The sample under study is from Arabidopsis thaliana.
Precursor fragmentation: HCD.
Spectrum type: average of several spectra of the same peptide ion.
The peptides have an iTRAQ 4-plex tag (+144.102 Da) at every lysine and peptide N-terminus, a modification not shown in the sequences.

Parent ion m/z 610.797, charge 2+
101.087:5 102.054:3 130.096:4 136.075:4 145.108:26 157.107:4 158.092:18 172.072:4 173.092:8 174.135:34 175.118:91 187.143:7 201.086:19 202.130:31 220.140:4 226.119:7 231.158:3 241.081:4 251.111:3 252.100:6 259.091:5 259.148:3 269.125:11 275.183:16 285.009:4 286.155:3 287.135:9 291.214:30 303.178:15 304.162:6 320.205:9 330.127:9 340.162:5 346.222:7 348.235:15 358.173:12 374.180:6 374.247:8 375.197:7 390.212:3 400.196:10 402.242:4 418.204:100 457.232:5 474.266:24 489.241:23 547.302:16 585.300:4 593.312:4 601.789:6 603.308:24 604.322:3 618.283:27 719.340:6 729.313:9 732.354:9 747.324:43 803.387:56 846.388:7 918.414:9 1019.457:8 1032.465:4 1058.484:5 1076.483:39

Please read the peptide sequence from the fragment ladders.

The precursor m/z of 610.797 at charge 2+ translates to a neutral mass of 1219.579 Da.

y ladder, read from the C-terminal end, beginning with water plus a proton (19.018):
y1 175.118: +156.100 = R
y2 304.162: +129.044 = E
y3 375.197: +71.035 = A
y4 474.266: +99.069 = V
y5 603.308: +129.042 = E
y6 732.354: +129.046 = E
y7 803.387: +71.033 = A
y8 918.414: +115.027 = D
y9 1019.457: +101.043 = T
MH+ exceeds the last y ion by 201.13, corresponding to G with the terminal +144.10

b ladder, starting at 1.007 for a proton, read from the N-terminus:
b1 202.130: +201.123 = G with the terminal +144.10
b2 303.178: +101.048 = T
b3 418.204: +115.026 = D
b4 489.241: +71.037 = A
b5 618.283: +129.042 = E
b6 747.324: +129.041 = E
b7 846.388: +99.064 = V
Spacing between the final b ion and MH+ minus water: 356.19 = an unread stretch

Spectrum assigned to GTDAEEVAER (calc. 1219.580 Da).

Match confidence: very high, 99%
Fragment assignments: 418.204 b3; 175.118 y1; 803.387 y7; 747.324 b6; 174.135 a1; 202.130 b1; 618.283 b5; 145.108 cleaved tag; 474.266 y4; 603.308 y5; 489.241 b4; 201.086 internal-AE; 158.092 y1-NH3; 275.183 a2; 303.178 b2; 358.173 y3-NH3; 400.196 b3-H2O; 330.127 internal-AEE; 918.414 y8; 287.135 y2-NH3; 732.354 y6; 729.313 b6-H2O; 1019.457 y9; 173.092 internal-AE-CO; 375.197 y3; 846.388 b7; 304.162 y2; 601.789 prec-H2O(2+); 719.340 a6; 259.091 internal-EE; 241.081 internal-EE-H2O; 585.300 y5-H2O; 157.107 y1-H2O; 286.155 y2-H2O; 390.212 a3; 102.054 immonium E